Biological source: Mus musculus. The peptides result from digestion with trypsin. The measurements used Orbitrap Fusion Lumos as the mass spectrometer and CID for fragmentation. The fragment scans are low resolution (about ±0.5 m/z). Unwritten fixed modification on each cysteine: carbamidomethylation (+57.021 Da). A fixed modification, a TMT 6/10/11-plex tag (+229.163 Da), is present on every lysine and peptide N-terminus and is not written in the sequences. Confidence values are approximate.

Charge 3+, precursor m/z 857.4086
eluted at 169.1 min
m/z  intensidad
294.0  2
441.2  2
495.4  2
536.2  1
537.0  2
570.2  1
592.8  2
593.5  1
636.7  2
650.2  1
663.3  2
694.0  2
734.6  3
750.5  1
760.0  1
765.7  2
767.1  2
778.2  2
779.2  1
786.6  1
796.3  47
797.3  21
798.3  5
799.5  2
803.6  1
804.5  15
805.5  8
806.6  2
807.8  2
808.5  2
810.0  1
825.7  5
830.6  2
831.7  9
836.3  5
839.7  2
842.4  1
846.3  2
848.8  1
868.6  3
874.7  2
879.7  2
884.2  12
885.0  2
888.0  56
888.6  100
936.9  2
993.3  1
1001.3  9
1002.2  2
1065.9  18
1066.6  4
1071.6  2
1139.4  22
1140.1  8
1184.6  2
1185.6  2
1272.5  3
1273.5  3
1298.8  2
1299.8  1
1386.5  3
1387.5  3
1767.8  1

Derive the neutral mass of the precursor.
2569.204 Da, the result of (m/z minus 1.00728) times 3.

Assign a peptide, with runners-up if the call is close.
1. LQM(+15.99)SVPGILNPHEIPEEM(+15.99)CD (0.99)

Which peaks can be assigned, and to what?
| m/z | ion |
|---|---|
| 294.0 | y2 |
| 441.2 | y3 |
| 796.3 | y6 |
| 1272.5 | y10 |
| 636.7 | y10^2 |
| 1386.5 | y11 |
| 694.0 | y11^2 |
| 884.2 | y15^2 |
| 804.5 | b5 |
| 1298.8 | b10 |
| 831.7 | b13^2 |
| 888.0 | b14^2 |
| 936.9 | b15^2 |
| 1001.3 | b16^2 |
| 1065.9 | b17^2 |
| 1139.4 | b18^2 |
| 778.2 | y6-H2O |
| 779.2 | y6-H2O 13C |
| 797.3 | y6 13C |
| 805.5 | b5 13C |
| 1273.5 | y10 13C |
| 1299.8 | b10 13C |
| 1387.5 | y11 13C |

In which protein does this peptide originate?
Exportin-1 (Xpo1, Q6P5F9), residues 1052 to 1071.

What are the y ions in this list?
y2, y3, y6, y10, y11 and y15.